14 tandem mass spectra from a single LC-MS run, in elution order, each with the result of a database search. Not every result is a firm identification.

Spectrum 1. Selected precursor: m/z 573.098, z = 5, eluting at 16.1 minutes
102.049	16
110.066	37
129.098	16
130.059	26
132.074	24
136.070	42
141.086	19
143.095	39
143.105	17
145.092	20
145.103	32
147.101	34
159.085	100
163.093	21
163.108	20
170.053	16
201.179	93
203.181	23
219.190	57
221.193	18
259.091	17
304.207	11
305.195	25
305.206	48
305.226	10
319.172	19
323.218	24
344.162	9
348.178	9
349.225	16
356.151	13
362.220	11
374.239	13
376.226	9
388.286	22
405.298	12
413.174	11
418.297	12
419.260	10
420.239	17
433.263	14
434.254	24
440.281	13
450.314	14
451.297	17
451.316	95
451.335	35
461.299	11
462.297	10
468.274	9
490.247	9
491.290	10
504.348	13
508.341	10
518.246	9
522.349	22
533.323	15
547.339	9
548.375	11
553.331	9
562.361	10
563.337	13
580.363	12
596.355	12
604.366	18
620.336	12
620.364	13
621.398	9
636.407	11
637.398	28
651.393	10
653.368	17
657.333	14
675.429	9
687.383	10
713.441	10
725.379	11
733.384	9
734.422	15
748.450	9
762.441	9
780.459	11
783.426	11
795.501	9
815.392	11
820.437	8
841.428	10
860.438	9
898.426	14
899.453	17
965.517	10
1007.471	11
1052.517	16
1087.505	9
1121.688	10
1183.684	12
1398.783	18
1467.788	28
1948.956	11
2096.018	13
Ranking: {"[iTRAQ8plex]-WEYDHK[iTRAQ8plex]PEEGSEEWK[iTRAQ8plex]": "90%"}
Formula: C109[13C]21H189N30[15N]3O39
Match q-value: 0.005
Species: Arachis hypogaea
Measured neutral mass: 2860.454 Da
Residues the ladder does not order: Y3-D4, P7-E12
Fragment assignments: 451.316 (y1+), 491.290 (b1+), 518.246 (b5++), 620.336 (b2+), 637.398 (y2+), 898.426 (b4+), 1467.788 (b6+), 1948.956 (b11-H2O+), 2096.018 (b12+)

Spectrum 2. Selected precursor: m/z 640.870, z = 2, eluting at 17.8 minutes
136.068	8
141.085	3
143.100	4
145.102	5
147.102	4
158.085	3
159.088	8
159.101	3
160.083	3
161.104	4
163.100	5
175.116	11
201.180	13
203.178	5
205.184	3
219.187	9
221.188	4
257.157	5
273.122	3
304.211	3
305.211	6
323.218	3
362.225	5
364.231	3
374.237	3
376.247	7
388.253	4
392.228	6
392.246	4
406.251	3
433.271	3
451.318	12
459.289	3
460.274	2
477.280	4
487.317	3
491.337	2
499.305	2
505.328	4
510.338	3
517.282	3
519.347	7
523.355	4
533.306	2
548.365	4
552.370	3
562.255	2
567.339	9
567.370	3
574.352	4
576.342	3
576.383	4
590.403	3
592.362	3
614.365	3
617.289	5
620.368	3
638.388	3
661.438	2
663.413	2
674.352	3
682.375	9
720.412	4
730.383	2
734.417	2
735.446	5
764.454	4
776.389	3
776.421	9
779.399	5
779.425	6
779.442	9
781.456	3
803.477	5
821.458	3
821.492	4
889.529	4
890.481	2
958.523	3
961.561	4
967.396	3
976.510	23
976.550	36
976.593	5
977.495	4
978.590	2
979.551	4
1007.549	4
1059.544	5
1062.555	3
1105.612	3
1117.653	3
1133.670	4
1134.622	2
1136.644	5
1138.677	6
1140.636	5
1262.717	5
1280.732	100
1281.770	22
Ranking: {"[iTRAQ8plex]-SISATGWVR": "90%"}
Formula: C50[13C]7H93N16[15N]O16
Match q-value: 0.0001
Species: Arachis hypogaea
Measured neutral mass: 1279.725 Da
Residues the ladder does not order: A4-T5
Fragment assignments: 175.116 (y1+), 257.157 (y2-NH3+), 305.211 (tag ion), 392.246 (b1+), 460.274 (y3+), 487.317 (b2-H2O+), 505.328 (b2+), 517.282 (y4+), 574.352 (b3-H2O+), 592.362 (b3+), 764.454 (b5+), 821.458 (b6+), 979.551 (a7+), 1007.549 (b7+), 1280.732 (precursor+)

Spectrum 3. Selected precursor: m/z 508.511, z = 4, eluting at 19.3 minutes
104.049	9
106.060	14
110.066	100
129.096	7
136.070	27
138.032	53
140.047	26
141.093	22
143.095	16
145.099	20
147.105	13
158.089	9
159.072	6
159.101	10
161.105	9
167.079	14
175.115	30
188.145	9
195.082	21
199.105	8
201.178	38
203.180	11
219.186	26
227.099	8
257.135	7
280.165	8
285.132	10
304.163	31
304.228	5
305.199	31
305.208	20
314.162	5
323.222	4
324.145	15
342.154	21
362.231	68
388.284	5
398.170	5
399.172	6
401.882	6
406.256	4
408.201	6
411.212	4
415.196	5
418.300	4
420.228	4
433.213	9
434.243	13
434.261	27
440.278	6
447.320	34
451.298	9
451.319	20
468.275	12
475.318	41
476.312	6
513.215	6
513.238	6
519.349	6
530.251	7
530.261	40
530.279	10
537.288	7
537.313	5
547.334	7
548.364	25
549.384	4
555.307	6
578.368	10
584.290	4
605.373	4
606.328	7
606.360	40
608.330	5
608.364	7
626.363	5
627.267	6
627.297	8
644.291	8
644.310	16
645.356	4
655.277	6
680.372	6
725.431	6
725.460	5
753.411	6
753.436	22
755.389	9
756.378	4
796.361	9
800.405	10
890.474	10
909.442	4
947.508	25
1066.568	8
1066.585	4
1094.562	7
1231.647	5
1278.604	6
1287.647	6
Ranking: {"[iTRAQ8plex]-GLMFHGFHGVNPEER": "99%"}
Formula: C84[13C]7H135N26[15N]O24S
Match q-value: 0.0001
Measured neutral mass: 2030.015 Da
Residues the ladder does not order: G9-V10, E14-R15
Fragment assignments: 304.163 (y2+), 362.231 (b1+), 408.201 (int. HGVN), 411.212 (b8+++), 415.196 (y3-H2O+), 433.213 (y3+), 447.320 (a2+), 475.318 (b2+), 513.238 (y4-NH3+), 530.261 (y4+), 578.368 (a3+), 606.360 (b3+), 627.267 (y5-NH3+), 644.291 (y5+), 725.431 (a4+), 753.436 (b4+), 800.405 (y7+), 890.474 (b5+), 947.508 (b6+), 1066.585 (a7+), 1094.562 (b7+), 1231.647 (b8+), 1278.604 (y11+)

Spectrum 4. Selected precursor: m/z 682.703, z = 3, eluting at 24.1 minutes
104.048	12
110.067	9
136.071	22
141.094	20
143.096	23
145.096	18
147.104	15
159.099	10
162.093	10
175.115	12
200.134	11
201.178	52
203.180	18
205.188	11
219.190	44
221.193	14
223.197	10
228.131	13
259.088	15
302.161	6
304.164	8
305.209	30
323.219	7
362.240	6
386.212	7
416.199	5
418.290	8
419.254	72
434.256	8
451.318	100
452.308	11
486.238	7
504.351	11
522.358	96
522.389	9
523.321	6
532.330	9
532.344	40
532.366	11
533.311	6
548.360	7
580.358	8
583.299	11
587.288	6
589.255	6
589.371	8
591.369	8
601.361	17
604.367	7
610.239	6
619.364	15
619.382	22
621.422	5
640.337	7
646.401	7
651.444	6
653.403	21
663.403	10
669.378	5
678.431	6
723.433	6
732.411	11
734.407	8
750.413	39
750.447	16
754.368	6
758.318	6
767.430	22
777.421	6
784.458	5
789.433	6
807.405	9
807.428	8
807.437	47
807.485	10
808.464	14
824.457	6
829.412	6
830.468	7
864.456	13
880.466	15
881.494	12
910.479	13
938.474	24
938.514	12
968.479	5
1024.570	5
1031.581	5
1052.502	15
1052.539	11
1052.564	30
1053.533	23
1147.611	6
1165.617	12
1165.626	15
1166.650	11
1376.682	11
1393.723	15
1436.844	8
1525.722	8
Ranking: {"[iTRAQ8plex]-NISMGMNLNNMAK[iTRAQ8plex]": "99%"}
Formula: C71[13C]14H148N24[15N]2O25S3
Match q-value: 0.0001
Species: Arachis hypogaea
Measured neutral mass: 2045.087 Da
Residues the ladder does not order: none
Fragment assignments: 416.199 (int. GMNL), 419.254 (b1+), 451.318 (y1+), 504.351 (a2+), 522.358 (y2+), 532.344 (b2+), 591.369 (a3+), 601.361 (b3-H2O+), 619.364 (b3+), 640.337 (y9-NH3++), 653.403 (y3+), 732.411 (b4-H2O+), 750.413 (b4+), 767.430 (y4+), 789.433 (b5-H2O+), 807.437 (b5+), 864.456 (y5-NH3+), 881.494 (y5+), 910.479 (a6+), 938.474 (b6+), 1052.502 (b7+), 1147.611 (b8-H2O+), 1165.617 (b8+), 1376.682 (b10-NH3+)

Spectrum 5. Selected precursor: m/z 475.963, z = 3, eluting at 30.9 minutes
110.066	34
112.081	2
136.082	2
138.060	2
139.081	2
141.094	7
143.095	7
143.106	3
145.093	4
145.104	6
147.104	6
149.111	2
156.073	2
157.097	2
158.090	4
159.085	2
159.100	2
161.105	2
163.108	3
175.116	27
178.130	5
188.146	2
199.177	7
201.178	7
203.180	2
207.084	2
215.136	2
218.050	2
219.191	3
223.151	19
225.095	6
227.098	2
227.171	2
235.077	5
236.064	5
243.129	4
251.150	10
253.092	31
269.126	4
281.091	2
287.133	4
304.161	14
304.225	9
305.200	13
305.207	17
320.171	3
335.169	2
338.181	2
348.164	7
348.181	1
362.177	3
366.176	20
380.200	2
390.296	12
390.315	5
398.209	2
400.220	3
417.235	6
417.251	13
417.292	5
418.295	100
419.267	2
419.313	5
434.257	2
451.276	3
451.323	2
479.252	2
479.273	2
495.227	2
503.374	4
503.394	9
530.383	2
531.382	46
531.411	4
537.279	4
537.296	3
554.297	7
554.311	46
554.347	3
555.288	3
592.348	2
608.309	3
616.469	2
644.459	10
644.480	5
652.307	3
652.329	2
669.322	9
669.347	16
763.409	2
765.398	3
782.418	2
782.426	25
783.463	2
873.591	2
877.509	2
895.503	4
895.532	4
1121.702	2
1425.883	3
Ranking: {"[iTRAQ8plex]-LLILDHIER": "99%"}
Formula: C58[13C]7H112N17[15N]O17
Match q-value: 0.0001
Measured neutral mass: 1424.867 Da
Residues the ladder does not order: none
Fragment assignments: 158.090 (y1-NH3+), 175.116 (y1+), 251.150 (int. HI), 253.092 (int. DH), 287.133 (y2-NH3+), 304.161 (y2+), 335.169 (y5++), 366.176 (int. LDH), 390.296 (a1+), 400.220 (y3-NH3+), 417.251 (y3+), 418.295 (b1+), 503.394 (a2+), 531.382 (b2+), 537.279 (y4-NH3+), 554.311 (y4+), 616.469 (a3+), 644.459 (b3+), 652.307 (y5-NH3+), 669.322 (y5+), 765.398 (y6-NH3+), 782.418 (y6+), 895.503 (y7+)

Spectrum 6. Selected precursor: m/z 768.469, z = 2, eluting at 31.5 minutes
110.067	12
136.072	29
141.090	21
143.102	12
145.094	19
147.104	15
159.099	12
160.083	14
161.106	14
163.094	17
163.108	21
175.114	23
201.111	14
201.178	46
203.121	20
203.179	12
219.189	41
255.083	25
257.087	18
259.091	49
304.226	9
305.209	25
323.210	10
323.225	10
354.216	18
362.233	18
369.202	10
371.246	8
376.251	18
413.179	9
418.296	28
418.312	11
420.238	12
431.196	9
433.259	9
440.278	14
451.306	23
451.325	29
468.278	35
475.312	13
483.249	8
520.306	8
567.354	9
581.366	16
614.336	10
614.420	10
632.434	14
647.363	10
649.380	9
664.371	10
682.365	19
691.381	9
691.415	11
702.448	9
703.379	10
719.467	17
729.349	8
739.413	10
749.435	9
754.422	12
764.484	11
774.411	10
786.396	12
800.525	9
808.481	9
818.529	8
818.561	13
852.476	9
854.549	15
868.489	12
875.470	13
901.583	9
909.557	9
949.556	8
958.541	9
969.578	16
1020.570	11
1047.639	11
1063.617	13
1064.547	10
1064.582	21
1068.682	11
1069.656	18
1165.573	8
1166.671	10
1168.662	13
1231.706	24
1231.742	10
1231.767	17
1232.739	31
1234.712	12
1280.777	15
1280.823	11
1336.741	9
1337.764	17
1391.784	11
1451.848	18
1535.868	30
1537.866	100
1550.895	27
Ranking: {"[iTRAQ8plex]-YVDAVLTVPVR": "90%"}
Formula: C64[13C]7H118N17[15N]O19
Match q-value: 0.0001
Species: Arachis hypogaea
Measured neutral mass: 1534.923 Da
Residues the ladder does not order: A4-V5, L6-V8, P9-R11
Fragment assignments: 354.216 (y3-NH3+), 371.246 (y3+), 440.278 (a1+), 468.278 (b1+), 567.354 (b2+), 664.371 (b3-H2O+), 682.365 (b3+), 852.476 (b5+), 854.549 (y8+), 969.578 (y9+)

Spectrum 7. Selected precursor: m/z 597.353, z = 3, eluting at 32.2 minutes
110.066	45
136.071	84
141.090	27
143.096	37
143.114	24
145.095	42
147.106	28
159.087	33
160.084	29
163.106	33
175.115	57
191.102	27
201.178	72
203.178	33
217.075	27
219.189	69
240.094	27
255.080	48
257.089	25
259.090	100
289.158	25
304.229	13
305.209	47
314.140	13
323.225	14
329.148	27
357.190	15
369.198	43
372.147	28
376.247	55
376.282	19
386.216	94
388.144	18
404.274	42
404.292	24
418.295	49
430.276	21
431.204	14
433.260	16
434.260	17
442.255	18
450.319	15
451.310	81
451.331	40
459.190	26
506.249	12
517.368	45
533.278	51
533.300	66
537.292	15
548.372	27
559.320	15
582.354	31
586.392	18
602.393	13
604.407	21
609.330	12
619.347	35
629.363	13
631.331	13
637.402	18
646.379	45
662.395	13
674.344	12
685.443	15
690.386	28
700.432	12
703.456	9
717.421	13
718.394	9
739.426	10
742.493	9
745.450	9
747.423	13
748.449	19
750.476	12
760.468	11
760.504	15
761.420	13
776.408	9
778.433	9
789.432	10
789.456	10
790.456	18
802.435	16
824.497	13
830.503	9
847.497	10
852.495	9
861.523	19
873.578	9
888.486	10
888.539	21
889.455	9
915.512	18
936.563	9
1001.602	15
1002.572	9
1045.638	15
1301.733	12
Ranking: {"[iTRAQ8plex]-VLSVGLDGYMK[iTRAQ8plex]": "90%"}
Formula: C67[13C]14H136N18[15N]2O22S
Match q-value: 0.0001
Measured neutral mass: 1789.037 Da
Residues the ladder does not order: none
Fragment assignments: 305.209 (tag ion), 376.282 (a1+), 404.274 (b1+), 451.310 (y1+), 517.368 (b2+), 582.354 (y2+), 586.392 (b3-H2O+), 604.407 (b3+), 685.443 (b4-H2O+), 703.456 (b4+), 760.468 (b5+), 802.435 (y4+), 873.578 (b6+), 1045.638 (b8+)

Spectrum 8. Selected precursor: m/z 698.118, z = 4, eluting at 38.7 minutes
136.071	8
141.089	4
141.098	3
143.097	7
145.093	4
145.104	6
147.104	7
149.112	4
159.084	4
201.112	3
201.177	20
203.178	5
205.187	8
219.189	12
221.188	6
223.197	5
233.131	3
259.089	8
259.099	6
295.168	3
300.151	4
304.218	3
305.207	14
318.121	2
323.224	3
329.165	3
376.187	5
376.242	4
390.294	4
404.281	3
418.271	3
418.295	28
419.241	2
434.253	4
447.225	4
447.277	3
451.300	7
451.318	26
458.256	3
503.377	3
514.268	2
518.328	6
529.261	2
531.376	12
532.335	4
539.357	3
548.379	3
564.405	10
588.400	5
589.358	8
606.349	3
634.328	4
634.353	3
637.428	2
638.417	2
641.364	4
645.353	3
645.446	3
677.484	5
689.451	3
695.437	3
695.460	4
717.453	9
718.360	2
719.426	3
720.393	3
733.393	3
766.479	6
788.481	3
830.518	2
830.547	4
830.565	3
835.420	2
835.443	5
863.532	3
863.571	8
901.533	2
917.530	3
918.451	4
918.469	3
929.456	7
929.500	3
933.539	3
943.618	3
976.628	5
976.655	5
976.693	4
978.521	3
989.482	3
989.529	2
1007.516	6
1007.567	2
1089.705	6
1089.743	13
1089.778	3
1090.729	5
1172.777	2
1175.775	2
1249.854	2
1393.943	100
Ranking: {"[iTRAQ8plex]-AAAAMDTAIQEDDSETVAMIK[iTRAQ8plex]": "90%"}
Formula: C103[13C]14H197N29[15N]2O42S2
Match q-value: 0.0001
Measured neutral mass: 2788.443 Da
Residues the ladder does not order: T7-A8, I9-V17
Fragment assignments: 376.242 (b1+), 451.318 (y1+), 518.328 (b3+), 564.405 (y2+), 589.358 (b4+), 695.437 (y3+), 720.393 (b5+), 766.479 (y4+), 835.420 (b6+), 918.469 (b7-H2O+), 1007.516 (b8+)

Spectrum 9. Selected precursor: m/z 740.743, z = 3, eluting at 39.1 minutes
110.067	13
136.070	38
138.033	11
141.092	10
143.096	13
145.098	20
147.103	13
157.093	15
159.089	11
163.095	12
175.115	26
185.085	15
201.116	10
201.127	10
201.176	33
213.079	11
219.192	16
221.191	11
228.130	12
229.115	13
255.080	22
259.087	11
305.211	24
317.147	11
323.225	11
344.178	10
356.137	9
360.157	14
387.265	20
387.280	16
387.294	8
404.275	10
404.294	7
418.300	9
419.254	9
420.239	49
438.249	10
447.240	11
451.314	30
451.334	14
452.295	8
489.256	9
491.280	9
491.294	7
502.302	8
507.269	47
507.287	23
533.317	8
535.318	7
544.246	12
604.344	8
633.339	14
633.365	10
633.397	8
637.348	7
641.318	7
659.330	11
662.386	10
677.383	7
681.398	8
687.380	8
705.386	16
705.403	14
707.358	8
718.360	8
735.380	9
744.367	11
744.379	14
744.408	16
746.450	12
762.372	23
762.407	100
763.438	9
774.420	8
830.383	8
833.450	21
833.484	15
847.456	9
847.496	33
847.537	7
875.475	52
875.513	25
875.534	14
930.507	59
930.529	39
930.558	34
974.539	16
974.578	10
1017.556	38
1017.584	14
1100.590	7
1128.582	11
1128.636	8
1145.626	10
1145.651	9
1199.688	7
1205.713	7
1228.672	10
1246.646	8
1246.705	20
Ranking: {"[iTRAQ8plex]-DSPTGIVTQSPSIMDLVR": "99%"}
Formula: C88[13C]7H162N25[15N]O32S
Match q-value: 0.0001
Species: Arachis hypogaea
Measured neutral mass: 2219.207 Da
Residues the ladder does not order: P3-G5, T8-Q9, S12-I13, L16-R18
Fragment assignments: 305.211 (tag ion), 317.147 (int. TQS), 360.157 (int. IMD), 387.265 (y3+), 420.239 (b1+), 489.256 (b2-H2O+), 502.302 (y4+), 507.269 (b2+), 544.246 (int. PSIMD), 633.339 (y5+), 744.379 (b5-H2O+), 762.407 (b5+), 833.450 (y7+), 875.475 (b6+), 930.507 (y8+), 974.539 (b7+), 1017.556 (y9+), 1128.582 (y10-NH3+), 1246.646 (y11+)

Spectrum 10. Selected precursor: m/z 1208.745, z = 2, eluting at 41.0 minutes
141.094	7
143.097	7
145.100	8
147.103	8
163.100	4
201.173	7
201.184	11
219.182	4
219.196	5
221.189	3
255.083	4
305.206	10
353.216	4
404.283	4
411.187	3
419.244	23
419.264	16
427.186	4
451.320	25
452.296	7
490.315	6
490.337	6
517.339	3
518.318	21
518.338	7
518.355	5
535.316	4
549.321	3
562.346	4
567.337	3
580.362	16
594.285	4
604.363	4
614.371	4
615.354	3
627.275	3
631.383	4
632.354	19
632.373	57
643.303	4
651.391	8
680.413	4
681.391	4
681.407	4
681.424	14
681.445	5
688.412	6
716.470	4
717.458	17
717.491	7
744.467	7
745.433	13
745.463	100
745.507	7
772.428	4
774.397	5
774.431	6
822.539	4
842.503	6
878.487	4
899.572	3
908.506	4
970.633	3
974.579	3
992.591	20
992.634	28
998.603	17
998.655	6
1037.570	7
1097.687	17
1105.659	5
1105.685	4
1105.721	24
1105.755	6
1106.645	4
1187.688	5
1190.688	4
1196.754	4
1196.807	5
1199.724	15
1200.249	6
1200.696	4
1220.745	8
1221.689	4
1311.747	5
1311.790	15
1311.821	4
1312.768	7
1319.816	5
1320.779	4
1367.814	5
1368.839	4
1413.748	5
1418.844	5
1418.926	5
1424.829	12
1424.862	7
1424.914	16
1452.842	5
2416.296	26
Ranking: {"[iTRAQ8plex]-NVNLPGVVVDLPTLTEK[iTRAQ8plex]": "99%"}
Formula: C95[13C]14H186N26[15N]2O32
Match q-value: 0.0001
Measured neutral mass: 2415.475 Da
Residues the ladder does not order: N1-V2, G6-V7, P12-L14
Fragment assignments: 353.216 (int. PGVV), 451.320 (y1+), 490.337 (a2+), 518.318 (b2+), 562.346 (y2-H2O+), 580.362 (y2+), 604.363 (a3+), 632.373 (b3+), 651.391 (y9-H2O++), 681.407 (y3+), 717.458 (a4+), 745.463 (b4+), 842.503 (b5+), 974.579 (y6-H2O+), 992.591 (y6+), 998.603 (b7+), 1105.685 (y7+), 1196.754 (b9+), 1199.724 (precursor-H2O++), 1311.747 (b10+), 1418.844 (y10+), 1424.829 (b11+)

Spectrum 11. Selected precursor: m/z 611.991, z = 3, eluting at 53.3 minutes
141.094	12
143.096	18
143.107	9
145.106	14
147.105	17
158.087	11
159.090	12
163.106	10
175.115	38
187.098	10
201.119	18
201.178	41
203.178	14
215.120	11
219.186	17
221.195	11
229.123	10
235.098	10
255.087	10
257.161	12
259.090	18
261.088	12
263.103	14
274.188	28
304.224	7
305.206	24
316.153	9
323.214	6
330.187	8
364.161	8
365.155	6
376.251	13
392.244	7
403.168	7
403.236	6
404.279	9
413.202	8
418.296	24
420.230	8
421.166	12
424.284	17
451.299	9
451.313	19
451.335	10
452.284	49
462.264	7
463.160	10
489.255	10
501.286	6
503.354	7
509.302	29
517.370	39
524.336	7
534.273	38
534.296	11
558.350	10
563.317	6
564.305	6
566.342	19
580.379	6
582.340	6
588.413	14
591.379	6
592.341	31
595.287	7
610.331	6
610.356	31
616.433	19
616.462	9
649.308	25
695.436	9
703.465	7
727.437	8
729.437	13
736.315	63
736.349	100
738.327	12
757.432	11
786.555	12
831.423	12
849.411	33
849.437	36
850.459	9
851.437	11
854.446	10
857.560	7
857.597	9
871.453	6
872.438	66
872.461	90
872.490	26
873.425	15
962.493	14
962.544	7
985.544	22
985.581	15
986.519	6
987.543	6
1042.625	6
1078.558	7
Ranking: {"[iTRAQ8plex]-FGTFDILSDMEVR": "99%"}
Formula: C75[13C]7H128N19[15N]O25S
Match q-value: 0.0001
Measured neutral mass: 1832.951 Da
Residues the ladder does not order: none
Fragment assignments: 175.115 (y1+), 257.161 (y2-NH3+), 274.188 (y2+), 316.153 (y5-H2O++), 403.236 (y3+), 424.284 (a1+), 452.284 (b1+), 509.302 (b2+), 534.273 (y4+), 592.341 (b3-H2O+), 610.356 (b3+), 649.308 (y5+), 736.315 (y6+), 757.432 (b4+), 849.411 (y7+), 854.446 (b5-H2O+), 872.438 (b5+), 962.493 (y8+), 985.544 (b6+)

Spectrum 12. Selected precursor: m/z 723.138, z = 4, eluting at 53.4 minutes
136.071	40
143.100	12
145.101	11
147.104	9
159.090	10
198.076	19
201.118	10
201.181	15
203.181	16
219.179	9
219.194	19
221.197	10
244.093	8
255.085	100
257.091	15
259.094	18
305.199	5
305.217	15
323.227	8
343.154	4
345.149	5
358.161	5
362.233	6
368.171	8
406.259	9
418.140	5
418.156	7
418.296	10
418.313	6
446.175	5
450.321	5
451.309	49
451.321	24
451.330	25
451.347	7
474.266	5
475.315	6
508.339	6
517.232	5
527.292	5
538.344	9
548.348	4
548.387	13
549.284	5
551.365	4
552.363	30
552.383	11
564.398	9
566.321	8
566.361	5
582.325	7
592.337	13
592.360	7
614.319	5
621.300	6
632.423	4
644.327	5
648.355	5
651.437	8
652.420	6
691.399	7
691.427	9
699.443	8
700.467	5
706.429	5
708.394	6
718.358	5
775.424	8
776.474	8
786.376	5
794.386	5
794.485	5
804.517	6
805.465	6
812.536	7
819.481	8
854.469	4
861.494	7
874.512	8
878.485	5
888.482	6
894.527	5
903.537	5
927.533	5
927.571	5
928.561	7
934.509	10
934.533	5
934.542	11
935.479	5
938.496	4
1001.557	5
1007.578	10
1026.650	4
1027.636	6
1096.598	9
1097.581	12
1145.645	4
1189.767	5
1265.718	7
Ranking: {"[iTRAQ8plex]-TWVQDYVSLYYASDNEVTK[iTRAQ8plex]": "90%"}
Formula: C118[13C]14H197N29[15N]2O41
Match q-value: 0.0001
Measured neutral mass: 2888.523 Da
Residues the ladder does not order: V7-A12, S13-D14, N15-E16
Fragment assignments: 159.090 (immonium W), 305.217 (tag ion), 406.259 (b1+), 451.321 (y1+), 552.363 (y2+), 592.337 (b2+), 651.437 (y3+), 691.399 (b3+), 819.481 (b4+), 894.527 (y5+), 934.509 (b5+), 1096.598 (y7+), 1097.581 (b6+)

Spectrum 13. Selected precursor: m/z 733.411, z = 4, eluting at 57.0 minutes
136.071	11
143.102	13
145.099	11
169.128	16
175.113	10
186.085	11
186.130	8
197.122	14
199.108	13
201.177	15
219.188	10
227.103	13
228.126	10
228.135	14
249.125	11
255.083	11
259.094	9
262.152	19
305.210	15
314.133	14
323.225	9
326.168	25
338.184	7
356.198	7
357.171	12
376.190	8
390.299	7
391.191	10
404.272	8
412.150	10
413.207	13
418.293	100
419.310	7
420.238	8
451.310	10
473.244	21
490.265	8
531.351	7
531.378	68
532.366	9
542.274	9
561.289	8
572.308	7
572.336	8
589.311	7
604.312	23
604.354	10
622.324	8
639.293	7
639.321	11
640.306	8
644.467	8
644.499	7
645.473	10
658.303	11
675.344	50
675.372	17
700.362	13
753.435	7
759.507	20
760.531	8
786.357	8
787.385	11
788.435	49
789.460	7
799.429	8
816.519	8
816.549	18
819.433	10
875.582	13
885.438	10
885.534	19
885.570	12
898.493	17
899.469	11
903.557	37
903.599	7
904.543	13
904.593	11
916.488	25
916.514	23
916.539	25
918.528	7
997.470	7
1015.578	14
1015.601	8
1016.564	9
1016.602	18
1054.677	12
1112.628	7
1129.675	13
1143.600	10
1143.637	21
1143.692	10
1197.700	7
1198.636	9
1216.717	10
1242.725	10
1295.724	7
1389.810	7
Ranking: {"[iTRAQ8plex]-IILDGSPESPVEFVQVQIANVESR": "99%"}
Formula: C123[13C]7H212N33[15N]O42
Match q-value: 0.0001
Measured neutral mass: 2929.615 Da
Residues the ladder does not order: D4-G5, P7-V14, Q15-V16, S23-R24
Fragment assignments: 262.152 (y2+), 314.133 (int. SPE), 376.190 (int. VEF), 390.299 (a1+), 391.191 (y3+), 413.207 (int. ESPV), 418.293 (b1+), 473.244 (y4-NH3+), 490.265 (y4+), 531.378 (b2+), 572.308 (y10++), 604.312 (y5+), 644.467 (b3+), 658.303 (y6-NH3+), 675.344 (y6+), 788.435 (y7+), 816.519 (b5+), 885.534 (b6-H2O+), 899.469 (y8-NH3+), 903.557 (b6+), 916.488 (y8+), 1143.600 (y10+), 1295.724 (b10-H2O+)

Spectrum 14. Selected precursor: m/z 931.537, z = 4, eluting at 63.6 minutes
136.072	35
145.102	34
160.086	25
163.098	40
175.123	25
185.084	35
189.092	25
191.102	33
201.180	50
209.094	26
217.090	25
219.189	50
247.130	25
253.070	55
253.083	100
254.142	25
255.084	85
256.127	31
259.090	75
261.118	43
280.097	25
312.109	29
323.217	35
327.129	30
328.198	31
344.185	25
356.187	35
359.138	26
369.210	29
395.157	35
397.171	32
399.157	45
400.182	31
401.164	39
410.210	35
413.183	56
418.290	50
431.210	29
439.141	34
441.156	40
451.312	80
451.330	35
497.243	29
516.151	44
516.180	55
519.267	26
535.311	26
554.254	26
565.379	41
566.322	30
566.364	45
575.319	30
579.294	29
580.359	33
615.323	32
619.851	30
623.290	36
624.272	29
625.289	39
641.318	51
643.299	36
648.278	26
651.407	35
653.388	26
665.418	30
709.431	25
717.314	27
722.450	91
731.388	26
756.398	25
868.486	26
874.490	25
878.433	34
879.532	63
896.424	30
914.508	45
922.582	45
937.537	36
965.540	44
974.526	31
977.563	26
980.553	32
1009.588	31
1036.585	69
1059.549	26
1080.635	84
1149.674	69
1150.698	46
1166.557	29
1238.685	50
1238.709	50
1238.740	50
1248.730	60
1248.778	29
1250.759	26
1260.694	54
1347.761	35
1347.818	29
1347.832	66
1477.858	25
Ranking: {"[iTRAQ8plex]-LFVENGALVVITDVNDELGLQVASSIGVDK[iTRAQ8plex]": "60%"}
Measured neutral mass: 3722.119 Da
Fragment assignments: 418.290 (b1+), 451.312 (y1+), 665.418 (y3+), 1009.588 (y7+), 1080.635 (y8+), 1238.685 (y21++), 1477.858 (y12+)

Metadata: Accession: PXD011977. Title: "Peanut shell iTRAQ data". The sample is from Arachis hypogaea. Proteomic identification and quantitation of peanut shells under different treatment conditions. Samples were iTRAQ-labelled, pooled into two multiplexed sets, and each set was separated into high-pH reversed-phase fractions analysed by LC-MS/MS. Recorded for this sample: run type: fraction series; material: shell; extract: high-pH reversed-phase peptide fraction; itraq channels: mixed treatment conditions. The digestion used trypsin. Spectrometer: TripleTOF 5600.